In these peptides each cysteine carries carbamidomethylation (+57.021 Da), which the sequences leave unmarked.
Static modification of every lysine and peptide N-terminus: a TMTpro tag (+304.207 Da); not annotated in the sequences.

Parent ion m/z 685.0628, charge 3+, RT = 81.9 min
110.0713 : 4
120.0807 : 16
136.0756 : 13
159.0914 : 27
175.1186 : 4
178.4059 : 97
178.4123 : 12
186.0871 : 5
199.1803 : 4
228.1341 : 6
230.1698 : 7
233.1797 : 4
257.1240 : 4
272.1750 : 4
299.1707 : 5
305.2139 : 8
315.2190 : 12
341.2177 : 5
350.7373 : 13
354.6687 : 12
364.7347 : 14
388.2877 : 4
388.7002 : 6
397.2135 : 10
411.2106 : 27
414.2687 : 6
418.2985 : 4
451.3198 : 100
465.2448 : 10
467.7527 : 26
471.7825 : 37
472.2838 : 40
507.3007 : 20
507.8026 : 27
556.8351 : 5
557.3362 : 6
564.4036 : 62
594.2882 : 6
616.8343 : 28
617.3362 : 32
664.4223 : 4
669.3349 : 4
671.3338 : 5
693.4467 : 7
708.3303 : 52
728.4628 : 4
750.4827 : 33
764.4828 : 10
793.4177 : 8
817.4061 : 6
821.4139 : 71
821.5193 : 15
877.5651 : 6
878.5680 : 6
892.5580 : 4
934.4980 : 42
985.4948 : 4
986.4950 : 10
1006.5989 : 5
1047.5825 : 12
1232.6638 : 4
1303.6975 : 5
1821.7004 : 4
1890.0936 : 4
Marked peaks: 451.3198 -> y1, 564.4036 -> y2, 750.4827 -> y3, 821.5193 -> y4, 892.5580 -> y5, 1006.5989 -> y6, 465.2448 -> b1, 594.2882 -> b2, 708.3303 -> b3, 821.4139 -> b4, 934.4980 -> b5, 1047.5825 -> b6, 1232.6638 -> b8, 1303.6975 -> b9, 793.4177 -> a4, 186.0871 -> NA internal, 228.1341 -> NI internal, 257.1240 -> NAA internal, 299.1707 -> LNA internal, 341.2177 -> NIL internal, 159.0914 -> immonium W, 305.2139 -> cleaved tag
Candidate: CENILLNAAWLK (99%)
Error: -1.0 ppm; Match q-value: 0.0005; Observed mass: 2052.167 Da; Order not shown by the fragments: none

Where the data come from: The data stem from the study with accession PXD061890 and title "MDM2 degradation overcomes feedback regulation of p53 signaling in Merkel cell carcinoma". The material is from Homo sapiens. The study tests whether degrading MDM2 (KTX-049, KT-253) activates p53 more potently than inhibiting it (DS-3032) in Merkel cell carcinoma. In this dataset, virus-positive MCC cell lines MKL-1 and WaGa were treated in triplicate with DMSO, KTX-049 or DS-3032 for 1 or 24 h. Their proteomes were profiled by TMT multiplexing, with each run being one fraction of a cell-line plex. Cells lysed in 8 M urea/EPPS, reduced (TCEP), alkylated (iodoacetamide), methanol-chloroform precipitated, trypsin digested, TMT labelled and fractionated; analysed on Orbitrap Fusion Lumos. Proteins were digested with trypsin. Instrument used: Orbitrap Fusion Lumos. Fragmentation used: HCD.